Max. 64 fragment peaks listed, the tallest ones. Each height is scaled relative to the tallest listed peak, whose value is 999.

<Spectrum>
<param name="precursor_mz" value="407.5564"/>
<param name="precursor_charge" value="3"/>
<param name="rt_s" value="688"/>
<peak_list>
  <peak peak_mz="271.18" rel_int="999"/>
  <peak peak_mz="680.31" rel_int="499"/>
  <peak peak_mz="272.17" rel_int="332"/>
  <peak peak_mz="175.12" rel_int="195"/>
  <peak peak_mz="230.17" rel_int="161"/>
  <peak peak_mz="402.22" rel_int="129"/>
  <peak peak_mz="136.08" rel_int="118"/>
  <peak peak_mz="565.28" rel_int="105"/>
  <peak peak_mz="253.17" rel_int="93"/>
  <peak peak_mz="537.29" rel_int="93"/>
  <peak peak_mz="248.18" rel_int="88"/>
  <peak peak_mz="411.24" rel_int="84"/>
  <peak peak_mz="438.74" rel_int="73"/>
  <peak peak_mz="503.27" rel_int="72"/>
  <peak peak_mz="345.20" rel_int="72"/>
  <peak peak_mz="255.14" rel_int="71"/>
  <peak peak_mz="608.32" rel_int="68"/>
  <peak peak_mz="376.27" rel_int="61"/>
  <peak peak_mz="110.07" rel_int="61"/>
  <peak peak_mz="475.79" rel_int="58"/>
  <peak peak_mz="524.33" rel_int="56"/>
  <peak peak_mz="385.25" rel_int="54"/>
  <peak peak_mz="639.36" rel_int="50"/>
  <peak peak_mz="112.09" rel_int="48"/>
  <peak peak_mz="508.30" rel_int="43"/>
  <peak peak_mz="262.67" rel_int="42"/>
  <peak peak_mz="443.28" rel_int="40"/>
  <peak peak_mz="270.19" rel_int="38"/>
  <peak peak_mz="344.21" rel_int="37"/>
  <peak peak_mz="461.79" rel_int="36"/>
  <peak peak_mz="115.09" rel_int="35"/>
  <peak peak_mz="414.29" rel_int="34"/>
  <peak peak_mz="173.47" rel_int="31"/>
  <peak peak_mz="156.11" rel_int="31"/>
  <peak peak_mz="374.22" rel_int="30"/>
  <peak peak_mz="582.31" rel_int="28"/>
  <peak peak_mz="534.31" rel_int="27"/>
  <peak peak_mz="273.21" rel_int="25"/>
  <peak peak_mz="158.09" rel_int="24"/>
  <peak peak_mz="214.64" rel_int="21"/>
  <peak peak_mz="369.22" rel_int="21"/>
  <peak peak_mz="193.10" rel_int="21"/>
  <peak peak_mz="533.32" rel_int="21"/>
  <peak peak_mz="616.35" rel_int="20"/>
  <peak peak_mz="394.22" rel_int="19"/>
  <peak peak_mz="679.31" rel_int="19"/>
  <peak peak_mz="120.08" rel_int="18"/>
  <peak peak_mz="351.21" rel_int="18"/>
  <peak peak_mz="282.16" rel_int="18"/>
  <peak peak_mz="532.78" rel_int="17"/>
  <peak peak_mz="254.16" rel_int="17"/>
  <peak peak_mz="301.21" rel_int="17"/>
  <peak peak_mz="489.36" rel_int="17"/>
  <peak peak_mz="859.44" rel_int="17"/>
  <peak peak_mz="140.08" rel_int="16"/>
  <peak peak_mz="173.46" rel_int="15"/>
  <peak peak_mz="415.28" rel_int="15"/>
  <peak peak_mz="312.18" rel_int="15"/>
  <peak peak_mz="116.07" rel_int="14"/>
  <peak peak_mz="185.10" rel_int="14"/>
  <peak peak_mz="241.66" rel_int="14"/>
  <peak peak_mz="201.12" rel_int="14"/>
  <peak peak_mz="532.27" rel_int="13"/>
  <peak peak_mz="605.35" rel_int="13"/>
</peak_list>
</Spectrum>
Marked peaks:
  112.09 Imm-R-17
  136.08 Imm-Y
  158.09 y1-17
  175.12 y1
  214.64 y3^2+
  230.17 intact tag
  255.14 y2-17
  262.67 y4-17^2+
  270.19 int LR
  271.18 y4^2+
  272.17 y2
  345.20 b1
  374.22 a2
  402.22 b2
  411.24 y3-17
  438.74 y7^2+
  524.33 y4-17
  537.29 a3
  565.28 b3
  639.36 y5-17
  680.31 b4
  859.44 y7-17
Possible identities:
#1 (+229.16)-N(+0.98)GYDLRPR, secure
Molecular formula: C50[13C]4H86N15[15N]O16
Theoretical neutral mass: 1219.6512 Da
Precursor error: -3.2 ppm
Explained intensity: 71%
Bond coverage: 7 of 7
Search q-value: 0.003
Taxon: Chaetomium thermophilum
Neutral mass: 1219.647 Da
Residues the ladder does not order: none

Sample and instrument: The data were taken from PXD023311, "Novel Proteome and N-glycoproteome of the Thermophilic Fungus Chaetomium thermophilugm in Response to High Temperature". The sample analysed here came from Thermochaetoides thermophila. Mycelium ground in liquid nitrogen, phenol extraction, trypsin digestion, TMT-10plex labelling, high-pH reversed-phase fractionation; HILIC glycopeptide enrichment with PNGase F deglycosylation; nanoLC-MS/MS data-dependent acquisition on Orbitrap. The sample: strain: CGMCC 3.17990; material: mycelium; medium: CCM medium; time: 3 days growth; temperature: 30, 50 and 55 °C mixed in one TMT set; fraction: 17. The protein sample was treated with trypsin for digestion. Fragmentation was carried out by HCD, with Q Exactive Plus as the instrument.